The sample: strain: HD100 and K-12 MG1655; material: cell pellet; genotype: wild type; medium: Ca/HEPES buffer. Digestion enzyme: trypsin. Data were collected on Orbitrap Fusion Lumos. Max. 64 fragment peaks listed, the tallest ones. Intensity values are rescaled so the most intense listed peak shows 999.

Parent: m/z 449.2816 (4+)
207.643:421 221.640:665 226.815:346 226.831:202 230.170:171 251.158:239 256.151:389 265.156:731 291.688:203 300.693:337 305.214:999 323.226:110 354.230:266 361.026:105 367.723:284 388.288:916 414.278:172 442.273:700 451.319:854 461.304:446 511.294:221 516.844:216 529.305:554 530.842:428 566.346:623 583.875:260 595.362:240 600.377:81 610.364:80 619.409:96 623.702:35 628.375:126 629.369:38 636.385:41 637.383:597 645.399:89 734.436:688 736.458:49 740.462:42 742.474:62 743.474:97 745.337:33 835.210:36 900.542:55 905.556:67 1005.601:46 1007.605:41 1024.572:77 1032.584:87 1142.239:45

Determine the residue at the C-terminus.
Lysine, written K.

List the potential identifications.
(+304.21)-HSVK(+304.21)PADK(+304.21)
How sure: 99%
Other contenders: none found

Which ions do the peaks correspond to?
305.214 intact tag | 451.319 y1 | 265.156 b2++ | 442.273 b1 | 734.436 y4 | 221.640 b1++ | 566.346 y2 | 637.383 y3 | 529.305 b2 | 530.842 b4++ | 256.151 b2-H2O++ | 367.723 y4++ | 354.230 b4+++ | 583.875 y5++ | 511.294 b2-H2O | 414.278 a1 | 628.375 b3 | 619.409 internal SVK(+304.21) | 600.377 a3 | 610.364 b3-H2O

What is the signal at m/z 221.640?
That peak, m/z 221.640, is b1++: the first residue (H), charge 2+.